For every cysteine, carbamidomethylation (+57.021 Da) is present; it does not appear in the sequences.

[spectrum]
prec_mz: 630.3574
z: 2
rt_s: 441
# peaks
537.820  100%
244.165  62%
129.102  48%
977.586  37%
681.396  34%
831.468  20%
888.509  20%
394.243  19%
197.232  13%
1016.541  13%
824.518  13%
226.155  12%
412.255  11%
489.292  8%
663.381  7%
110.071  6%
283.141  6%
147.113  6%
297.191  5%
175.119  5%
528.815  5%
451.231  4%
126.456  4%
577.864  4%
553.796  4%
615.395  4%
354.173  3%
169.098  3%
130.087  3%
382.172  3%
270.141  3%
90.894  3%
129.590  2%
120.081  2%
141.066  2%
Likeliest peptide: GGAPPAKPATPAPK, very high, 99%
PTMs: none | Formula: C57H94N16O16 | Share of listed intensity explained: 77% | Bond coverage: 7 of 13 | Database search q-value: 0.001 | Neutral mass: 1258.700 Da | Order not shown by the fragments: G1-A3, P5-A6, P8-T10, P11-A12
Annotation: 129.102 [y1-H2O] | 130.087 [y1-NH3] | 147.113 [y1] | 169.098 [internal-AP] | 226.155 [y2-H2O] | 244.165 [y2] | 283.141 [b4] | 297.191 [y3-H2O] | 394.243 [y4-H2O] | 412.255 [y4] | 451.231 [b6] | 489.292 [y10++] | 528.815 [y11-H2O++] | 537.820 [y11++] | 663.381 [y7-H2O] | 681.396 [y7] | 977.586 [y10] | 1016.541 [b12]

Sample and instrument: The sample was sourced from Sordaria macrospora. Recorded for this sample: strain: R19027 (wild type); genotype: wild type; genome: PRJNA391581; material: mycelium; time: 7 days; medium: BMM liquid medium; method: trypsin digestion, pH 8. Enzyme: trypsin.